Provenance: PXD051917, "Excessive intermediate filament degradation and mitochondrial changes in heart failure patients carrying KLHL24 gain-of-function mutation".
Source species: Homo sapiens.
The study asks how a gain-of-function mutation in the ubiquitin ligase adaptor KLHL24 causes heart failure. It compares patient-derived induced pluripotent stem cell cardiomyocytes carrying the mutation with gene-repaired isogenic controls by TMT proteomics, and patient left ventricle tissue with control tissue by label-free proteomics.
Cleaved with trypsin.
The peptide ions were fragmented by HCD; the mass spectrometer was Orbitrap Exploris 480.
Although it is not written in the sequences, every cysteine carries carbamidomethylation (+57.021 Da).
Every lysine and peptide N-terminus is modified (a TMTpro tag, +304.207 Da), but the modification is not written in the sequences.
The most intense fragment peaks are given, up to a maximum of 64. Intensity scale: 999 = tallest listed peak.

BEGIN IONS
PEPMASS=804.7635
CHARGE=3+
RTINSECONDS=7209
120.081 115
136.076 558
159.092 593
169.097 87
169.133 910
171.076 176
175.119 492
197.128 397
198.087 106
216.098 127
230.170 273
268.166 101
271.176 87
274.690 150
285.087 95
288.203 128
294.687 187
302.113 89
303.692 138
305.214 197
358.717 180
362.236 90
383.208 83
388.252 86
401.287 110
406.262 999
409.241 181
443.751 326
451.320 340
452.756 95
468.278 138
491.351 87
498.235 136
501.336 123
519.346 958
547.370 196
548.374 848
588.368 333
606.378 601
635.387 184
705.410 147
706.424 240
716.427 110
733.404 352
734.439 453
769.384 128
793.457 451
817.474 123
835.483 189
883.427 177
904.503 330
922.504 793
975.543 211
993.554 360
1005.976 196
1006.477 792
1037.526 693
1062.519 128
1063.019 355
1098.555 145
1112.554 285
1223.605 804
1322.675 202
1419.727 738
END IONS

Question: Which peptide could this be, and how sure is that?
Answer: TISQTSAPVWDESASFLIR
Estimated confidence: confident, 99%

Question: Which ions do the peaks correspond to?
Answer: 120.081: F immonium, 159.092: W immonium, 169.097: AP internal, 169.133: PV-CO internal, 175.119: y1, 197.128: PV internal, 198.087: SQ-H2O internal, 216.098: SQ internal, 268.166: APV internal, 271.176: y2-NH3, 288.203: y2, 302.113: WD internal, 305.214: intact tag, 383.208: PVW internal, 401.287: y3, 406.262: b1, 491.351: a2, 498.235: PVWD internal, 501.336: b2-H2O, 519.346: b2, 588.368: b3-H2O, 606.378: b3, 635.387: y5, 706.424: y6, 716.427: b4-H2O, 734.439: b4, 793.457: y7, 817.474: b5-H2O, 835.483: b5, 904.503: b6-H2O, 975.543: b7-H2O, 993.554: b7, 1037.526: y9, 1223.605: y10, 1322.675: y11, 1419.727: y12

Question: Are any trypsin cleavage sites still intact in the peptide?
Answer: No missed sites.

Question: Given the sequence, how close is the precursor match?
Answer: The computed m/z is 804.7625; the error is therefore +1.2 ppm.

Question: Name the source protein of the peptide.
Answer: Extended synaptotagmin-1 (ESYT1, Q9BSJ8), residues 836 to 854.